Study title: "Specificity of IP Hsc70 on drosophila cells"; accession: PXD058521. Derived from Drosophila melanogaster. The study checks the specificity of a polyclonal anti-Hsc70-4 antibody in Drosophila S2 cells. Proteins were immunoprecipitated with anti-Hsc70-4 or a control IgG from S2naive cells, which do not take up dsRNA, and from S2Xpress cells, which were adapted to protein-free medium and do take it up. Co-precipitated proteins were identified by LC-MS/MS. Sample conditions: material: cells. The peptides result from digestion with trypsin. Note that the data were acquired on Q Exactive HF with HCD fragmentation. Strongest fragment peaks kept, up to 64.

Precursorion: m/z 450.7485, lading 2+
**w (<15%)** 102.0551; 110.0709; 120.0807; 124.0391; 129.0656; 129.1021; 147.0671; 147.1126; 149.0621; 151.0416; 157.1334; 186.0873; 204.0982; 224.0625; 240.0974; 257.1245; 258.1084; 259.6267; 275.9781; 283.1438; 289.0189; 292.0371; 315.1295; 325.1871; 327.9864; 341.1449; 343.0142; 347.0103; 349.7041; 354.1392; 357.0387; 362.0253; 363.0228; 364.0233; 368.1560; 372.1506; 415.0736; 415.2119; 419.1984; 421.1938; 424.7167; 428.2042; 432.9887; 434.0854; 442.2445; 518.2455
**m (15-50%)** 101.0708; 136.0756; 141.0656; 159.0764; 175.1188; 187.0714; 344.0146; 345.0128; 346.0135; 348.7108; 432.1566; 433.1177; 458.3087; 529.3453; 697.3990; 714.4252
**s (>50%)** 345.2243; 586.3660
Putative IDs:
1. GEQGAIGLR (99%)
Chemical formula: C37H65N13O13
Theoretical neutral mass: 899.4825 Da
Bonds covered: 6 of 8
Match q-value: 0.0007
Precursor neutral mass: 899.482 Da
Stretches of unproven order: G1-E2, G7-L8
Assignments:
| m/z | ion |
|---|---|
| 101.0708 | imm Q |
| 102.0551 | imm E |
| 159.0764 | a2 |
| 175.1188 | y1 |
| 187.0714 | b2 |
| 257.1245 | QGA internal |
| 315.1295 | b3 |
| 345.2243 | y3 |
| 354.1392 | b4-H2O |
| 372.1506 | b4 |
| 458.3087 | y4 |
| 529.3453 | y5 |
| 586.3660 | y6 |
| 697.3990 | y7-NH3 |
| 714.4252 | y7 |